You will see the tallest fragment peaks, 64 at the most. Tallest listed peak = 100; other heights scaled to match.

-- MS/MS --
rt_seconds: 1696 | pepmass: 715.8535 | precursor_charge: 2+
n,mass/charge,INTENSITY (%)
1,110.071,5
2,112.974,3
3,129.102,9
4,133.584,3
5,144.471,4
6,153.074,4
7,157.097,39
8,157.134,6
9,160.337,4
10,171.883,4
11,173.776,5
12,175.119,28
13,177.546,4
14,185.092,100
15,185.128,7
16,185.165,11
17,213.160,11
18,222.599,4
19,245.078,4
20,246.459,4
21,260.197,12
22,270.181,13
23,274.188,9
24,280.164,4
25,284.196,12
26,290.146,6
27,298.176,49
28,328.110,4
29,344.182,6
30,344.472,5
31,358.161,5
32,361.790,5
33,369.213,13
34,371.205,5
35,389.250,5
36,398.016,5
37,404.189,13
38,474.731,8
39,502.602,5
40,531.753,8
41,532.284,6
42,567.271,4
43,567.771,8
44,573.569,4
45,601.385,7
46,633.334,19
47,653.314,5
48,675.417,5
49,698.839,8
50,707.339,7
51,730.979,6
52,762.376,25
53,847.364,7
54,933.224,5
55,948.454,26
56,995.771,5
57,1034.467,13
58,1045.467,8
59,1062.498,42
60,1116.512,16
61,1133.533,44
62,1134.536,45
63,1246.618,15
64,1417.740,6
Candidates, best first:
1) (+26)-SAIANWETKNDR: 80%
2) none of these: 20%
Precursor neutral mass: 1429.692 Da
What each peak is: 157.097 [a2], 157.134 [AI-CO internal], 175.119 [y1], 185.092 [b2], 185.128 [AI internal], 270.181 [a3], 280.164 [b3-H2O], 290.146 [y2], 298.176 [b3], 369.213 [b4], 404.189 [y3], 474.731 [y7 2+], 531.753 [y8 2+], 532.284 [y4], 567.271 [y9 2+], 633.334 [y5], 707.339 [parent-NH3 2+], 762.376 [y6], 948.454 [y7], 1045.467 [y8-NH3], 1062.498 [y8], 1116.512 [y9-NH3], 1133.533 [y9], 1134.536 [y9 iso1], 1246.618 [y10]

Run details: Origin (species): Prevotella intermedia ATCC 25611 = DSM 20706. Conditions of this sample: strain: ATCC 25611; medium: brain-heart infusion and tryptic soy broth with hemin, vitamin K and cysteine; time: 24 h growth. The enzyme used for digestion was trypsin. Mass spectrometer: Orbitrap Fusion Lumos.